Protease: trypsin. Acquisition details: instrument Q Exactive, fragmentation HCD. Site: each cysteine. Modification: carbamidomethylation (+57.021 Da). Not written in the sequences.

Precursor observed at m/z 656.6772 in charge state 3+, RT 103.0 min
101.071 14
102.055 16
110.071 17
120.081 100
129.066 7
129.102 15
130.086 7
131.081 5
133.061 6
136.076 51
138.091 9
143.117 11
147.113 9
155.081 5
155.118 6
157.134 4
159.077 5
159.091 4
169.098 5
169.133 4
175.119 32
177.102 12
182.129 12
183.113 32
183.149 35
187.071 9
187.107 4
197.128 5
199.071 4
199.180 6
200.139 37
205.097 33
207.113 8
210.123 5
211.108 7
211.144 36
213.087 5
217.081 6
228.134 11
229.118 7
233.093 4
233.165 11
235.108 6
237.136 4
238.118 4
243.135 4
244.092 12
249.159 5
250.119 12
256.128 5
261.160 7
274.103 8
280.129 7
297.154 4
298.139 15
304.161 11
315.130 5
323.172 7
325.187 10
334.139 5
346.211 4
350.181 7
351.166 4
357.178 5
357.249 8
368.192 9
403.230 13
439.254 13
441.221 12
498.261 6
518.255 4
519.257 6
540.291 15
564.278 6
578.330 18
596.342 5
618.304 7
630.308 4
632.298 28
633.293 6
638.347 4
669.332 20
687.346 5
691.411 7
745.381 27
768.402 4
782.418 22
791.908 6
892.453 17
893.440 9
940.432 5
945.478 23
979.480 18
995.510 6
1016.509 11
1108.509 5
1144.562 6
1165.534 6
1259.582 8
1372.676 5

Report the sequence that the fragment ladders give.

Precursor (3+) at m/z 656.6772: neutral mass 1967.010 Da.

y ladder (C-terminus first), start = water + proton (19.018):
y1 175.119: +156.101 = R
y2 304.161: +129.042 = E
y3 441.221: +137.060 = H
y4 540.291: +99.070 = V
y5 669.332: +129.041 = E
y6 782.418: +113.086 = L/I
y7 945.478: +163.060 = Y
y8 1016.509: +71.031 = A
y9 1144.562: +128.053 = Q
y10 1259.582: +115.020 = D
y11 1372.676: +113.094 = L/I
Whole peptide (MH+) minus the last y ion: 595.34 = a stretch of undetermined residues

b-ion series, N-terminus onward, starting at 1.007 (a proton):
b2 228.134: +227.127 = a gap that could be A + R, or L/I + N, or Q + V
b? 596.342: +368.208 = a stretch of undetermined residues

That gives <227.127><368.208>LDQAYLEVHER; these steps do not settle the rest. Mass does not tell L from I, so L stands for either.

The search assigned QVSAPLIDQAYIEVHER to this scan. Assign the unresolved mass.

227.127 = QV (calculated 227.127)
368.208 = SAPL (calculated 368.206)
Its calculated mass is 1967.011 Da, and the precursor gives 1967.010.

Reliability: 99%
Identified fragments: 136.076 (Imm-Y); 200.139 (a2); 175.119 (y1); 945.478 (y7); 782.418 (y6); 669.332 (y5); 578.330 (b6-H2O); 110.071 (Imm-H); 102.055 (Imm-E); 298.139 (b3-NH3); 540.291 (y4); 101.071 (a1); 439.254 (int. PLID); 441.221 (y3); 1016.509 (y8); 304.161 (y2); 228.134 (b2); 368.192 (b4-H2O); 1259.582 (y10); 211.108 (b2-NH3); 691.411 (b7-H2O); 564.278 (y9-NH3++); 1144.562 (y9); 791.908 (y13++); 1372.676 (y11); 315.130 (int. DQA); 596.342 (b6); 256.128 (int. SAP); 210.123 (b2-H2O); 357.178 (int. IDQ); 630.308 (y10++); 297.154 (b3-H2O); 238.118 (int. SAP-H2O); 638.347 (int. PLIDQA)